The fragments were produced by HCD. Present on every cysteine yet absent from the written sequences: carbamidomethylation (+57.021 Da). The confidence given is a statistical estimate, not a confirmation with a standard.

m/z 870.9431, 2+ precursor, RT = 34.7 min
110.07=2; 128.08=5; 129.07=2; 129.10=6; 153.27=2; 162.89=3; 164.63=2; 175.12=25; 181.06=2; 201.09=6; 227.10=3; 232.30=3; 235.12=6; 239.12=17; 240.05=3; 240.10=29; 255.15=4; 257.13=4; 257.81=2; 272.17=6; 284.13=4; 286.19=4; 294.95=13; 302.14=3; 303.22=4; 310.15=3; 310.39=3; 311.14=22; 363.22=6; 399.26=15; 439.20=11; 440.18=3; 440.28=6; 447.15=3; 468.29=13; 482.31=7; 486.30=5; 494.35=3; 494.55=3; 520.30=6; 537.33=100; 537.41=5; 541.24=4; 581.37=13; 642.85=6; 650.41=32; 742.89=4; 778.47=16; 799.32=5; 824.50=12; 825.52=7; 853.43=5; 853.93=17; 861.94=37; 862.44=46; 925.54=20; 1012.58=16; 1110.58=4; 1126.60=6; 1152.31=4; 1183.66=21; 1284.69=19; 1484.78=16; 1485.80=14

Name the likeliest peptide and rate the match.
QQAETGNSFQLPHKR (confidence 99%)

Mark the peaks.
{"537.33": "y4", "862.44": "parent-NH3^2", "861.94": "parent-H2O^2", "650.41": "y5", "240.10": "b2-NH3", "175.12": "y1", "311.14": "b3-NH3", "925.54": "y7", "1284.69": "y11", "239.12": "b2-H2O", "778.47": "y6", "1484.78": "y13", "1012.58": "y8", "439.20": "b4-H2O", "201.09": "int. AE", "440.28": "y3", "520.30": "y4-NH3", "363.22": "int. PHK", "642.85": "y11^2", "235.12": "int. PH", "257.13": "b2", "742.89": "y13^2", "303.22": "y2", "284.13": "int. AET-H2O", "286.19": "y2-NH3", "440.18": "b4-NH3", "310.15": "b3-H2O", "302.14": "int. AET", "110.07": "immonium H"}

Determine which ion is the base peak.
m/z 537.33 is due to y4, that is, the last 4 residues (PHKR), charge 1+.

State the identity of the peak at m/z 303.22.
The ion at m/z 303.22 is y2, corresponding to the last 2 residues (KR), charge 1+.